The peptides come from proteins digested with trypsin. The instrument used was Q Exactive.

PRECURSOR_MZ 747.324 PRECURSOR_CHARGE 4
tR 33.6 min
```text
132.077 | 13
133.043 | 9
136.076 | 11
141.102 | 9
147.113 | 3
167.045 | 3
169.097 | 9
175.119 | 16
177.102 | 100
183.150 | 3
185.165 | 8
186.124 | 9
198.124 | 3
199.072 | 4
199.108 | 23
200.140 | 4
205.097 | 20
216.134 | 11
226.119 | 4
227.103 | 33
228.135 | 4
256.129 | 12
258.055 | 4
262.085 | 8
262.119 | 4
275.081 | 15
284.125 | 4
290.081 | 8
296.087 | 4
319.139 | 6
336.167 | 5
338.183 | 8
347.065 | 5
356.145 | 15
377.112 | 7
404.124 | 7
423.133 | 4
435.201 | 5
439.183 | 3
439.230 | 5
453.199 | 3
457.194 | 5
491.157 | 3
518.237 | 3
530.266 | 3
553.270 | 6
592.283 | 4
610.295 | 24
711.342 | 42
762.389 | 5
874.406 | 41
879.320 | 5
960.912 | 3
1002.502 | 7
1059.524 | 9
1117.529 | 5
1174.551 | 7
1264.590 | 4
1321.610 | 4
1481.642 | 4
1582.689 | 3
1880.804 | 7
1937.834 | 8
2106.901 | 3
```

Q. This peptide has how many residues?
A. The peptide has 24 residues.

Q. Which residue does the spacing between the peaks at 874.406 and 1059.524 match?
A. Measured gap 185.118 versus residue mass 185.116: a match to lysine (K) with carbamidomethylation.

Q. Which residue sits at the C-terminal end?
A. Arginine [R].

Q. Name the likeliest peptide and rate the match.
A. GFNC[+57.0215]ESKPEPEETC[+57.0215]FDK[+57.0215]YTGNTYR (prob. 85%)

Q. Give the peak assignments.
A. imm C(cam) = 133.043 | imm Y = 136.076 | y_1 = 175.119 | a_2 = 177.102 | SK-H2O internal = 198.124 | PE-CO internal = 199.108 | b_2 = 205.097 | SK internal = 216.134 | PE internal = 227.103 | TC[+57.0215] internal = 262.085 | FN internal = 262.119 | NC[+57.0215] internal = 275.081 | C[+57.0215]E internal = 290.081 | b_3 = 319.139 | y_2 = 338.183 | EPE internal = 356.145 | C[+57.0215]ES internal = 377.112 | NC[+57.0215]E internal = 404.124 | C[+57.0215]FD internal = 423.133 | y_3 = 439.230 | PEPE internal = 453.199 | PEET internal = 457.194 | NC[+57.0215]ES internal = 491.157 | y_8²⁺ = 530.266 | y_4 = 553.270 | y_5-H2O = 592.283 | y_5 = 610.295 | y_6 = 711.342 | y_7 = 874.406 | y_15-NH3²⁺ = 960.912 | y_8 = 1059.524 | y_9 = 1174.551 | y_10 = 1321.610 | y_11 = 1481.642 | y_12 = 1582.689 | y_15 = 1937.834

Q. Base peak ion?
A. m/z 177.102 represents a_2, namely the first 2 residues (GF), charge 1+, minus CO.

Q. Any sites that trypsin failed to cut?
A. The peptide contains none.

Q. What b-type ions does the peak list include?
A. b2 and b3.

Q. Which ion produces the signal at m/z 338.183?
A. The signal at m/z 338.183 corresponds to y_2, namely the last 2 residues (YR), charge 1+.